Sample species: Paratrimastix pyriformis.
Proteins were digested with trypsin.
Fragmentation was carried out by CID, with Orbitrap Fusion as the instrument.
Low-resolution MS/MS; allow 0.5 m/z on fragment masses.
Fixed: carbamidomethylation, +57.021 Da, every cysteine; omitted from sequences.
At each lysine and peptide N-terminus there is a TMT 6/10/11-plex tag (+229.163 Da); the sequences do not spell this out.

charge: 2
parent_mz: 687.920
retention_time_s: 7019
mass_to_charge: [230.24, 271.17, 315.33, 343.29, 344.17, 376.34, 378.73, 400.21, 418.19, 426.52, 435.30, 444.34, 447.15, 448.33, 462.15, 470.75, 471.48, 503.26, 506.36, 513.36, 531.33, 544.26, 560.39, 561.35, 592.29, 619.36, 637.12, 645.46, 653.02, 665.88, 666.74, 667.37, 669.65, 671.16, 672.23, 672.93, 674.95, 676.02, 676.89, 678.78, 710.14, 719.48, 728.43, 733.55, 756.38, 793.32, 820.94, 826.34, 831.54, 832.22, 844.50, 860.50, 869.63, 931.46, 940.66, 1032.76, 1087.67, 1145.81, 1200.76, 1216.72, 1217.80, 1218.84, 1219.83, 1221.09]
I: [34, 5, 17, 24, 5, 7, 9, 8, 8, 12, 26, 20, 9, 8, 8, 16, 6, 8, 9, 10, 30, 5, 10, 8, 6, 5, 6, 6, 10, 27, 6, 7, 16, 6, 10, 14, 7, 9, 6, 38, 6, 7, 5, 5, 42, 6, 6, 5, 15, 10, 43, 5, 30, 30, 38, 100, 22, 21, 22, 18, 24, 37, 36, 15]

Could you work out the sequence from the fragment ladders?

The precursor sits at m/z 687.920 with charge 2+, so the neutral mass is 1373.825 Da.

In the y series, reading runs from the C-terminus and begins at water plus a proton (19.018):
y? 435.30: +416.28 = a gap that this step does not resolve
y? 506.36: +71.06 = A
y? 619.36: +113.00 = L/I
y? 844.50: +225.14 = tentatively P + Q, order unknown
y? 931.46: +86.96 = S
y? 1032.76: +101.30 = T
MH+ exceeds the last y ion by 342.07, corresponding to L/I with the terminal +229.16

The b ladder begins at 1.007 (a proton) and is read from the N-terminus:
b1 343.29: +342.28 = L/I with the terminal +229.16
b2 444.34: +101.05 = T
b3 531.33: +86.99 = S
b5 756.38: +225.05 = tentatively P + Q, order unknown
b6 869.63: +113.25 = L/I
b7 940.66: +71.03 = A
b8 1087.67: +147.01 = F
b9 1200.76: +113.09 = L/I
MH+ less water exceeds the last b ion by 156.06, corresponding to R

What the steps support is LTS[225.05]LAFLR; they leave the rest open. L stands for leucine or isoleucine, which have the same mass.

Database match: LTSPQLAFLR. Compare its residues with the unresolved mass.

225.05 = PQ (calculated 225.111)
The peptide's calculated mass is 1373.823 Da.

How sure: 99%
Peak annotations: y2-NH3 = 271.17; a1 = 315.33; b1 = 343.29; y3-NH3 = 418.19; y3 = 435.30; b2 = 444.34; a3 = 503.26; y4 = 506.36; b3-H2O = 513.36; b3 = 531.33; y5 = 619.36; precursor-H2O²⁺ = 678.78; a5 = 728.43; b5 = 756.38; y7 = 844.50; b6 = 869.63; y8 = 931.46; b7 = 940.66; y9 = 1032.76; b8 = 1087.67; b9 = 1200.76